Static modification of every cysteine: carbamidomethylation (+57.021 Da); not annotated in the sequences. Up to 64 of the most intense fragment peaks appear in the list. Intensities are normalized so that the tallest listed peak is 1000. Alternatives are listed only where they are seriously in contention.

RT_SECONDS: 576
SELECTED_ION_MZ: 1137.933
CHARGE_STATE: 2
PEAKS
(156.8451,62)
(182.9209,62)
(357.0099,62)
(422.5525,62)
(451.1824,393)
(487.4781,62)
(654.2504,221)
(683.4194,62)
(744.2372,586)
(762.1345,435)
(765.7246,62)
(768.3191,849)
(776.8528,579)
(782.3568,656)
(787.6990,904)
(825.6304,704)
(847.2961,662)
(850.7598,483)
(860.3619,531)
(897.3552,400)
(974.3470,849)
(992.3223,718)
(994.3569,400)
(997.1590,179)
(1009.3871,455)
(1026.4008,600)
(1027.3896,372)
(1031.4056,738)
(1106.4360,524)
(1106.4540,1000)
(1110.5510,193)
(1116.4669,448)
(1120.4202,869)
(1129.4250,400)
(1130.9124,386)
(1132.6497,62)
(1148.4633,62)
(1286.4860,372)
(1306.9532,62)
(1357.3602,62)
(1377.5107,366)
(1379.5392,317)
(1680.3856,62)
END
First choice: QEEM[Oxidation]NSQQEEEEM[Oxidation]ETDTR
Posterior probability: 0.90
Other candidates: nothing close
Theoretical neutral mass: 2273.8536 Da; Bonds covered: 5 of 17; Species: Mus musculus; Stretches of unproven order: Q1-E2, E3-E9, M13-R18
Assigned peaks:
ion	m/z
y6	768.32
y7	897.36
b8-NH3	974.35
y16²⁺	1009.39
y8	1026.40
b9	1120.42
precursor-NH3²⁺	1129.43

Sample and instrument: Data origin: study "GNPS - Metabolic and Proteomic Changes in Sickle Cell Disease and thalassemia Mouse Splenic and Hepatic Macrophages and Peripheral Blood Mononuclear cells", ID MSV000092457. The sample analysed here came from Mus musculus. Recorded for this sample: material: spleen macrophages; health: beta-thalassemia; genotype: Hbbth3/+ (heterozygous beta1/beta2 globin deletion). The digest was prepared with trypsin. Spectra were acquired on timsTOF Pro 2.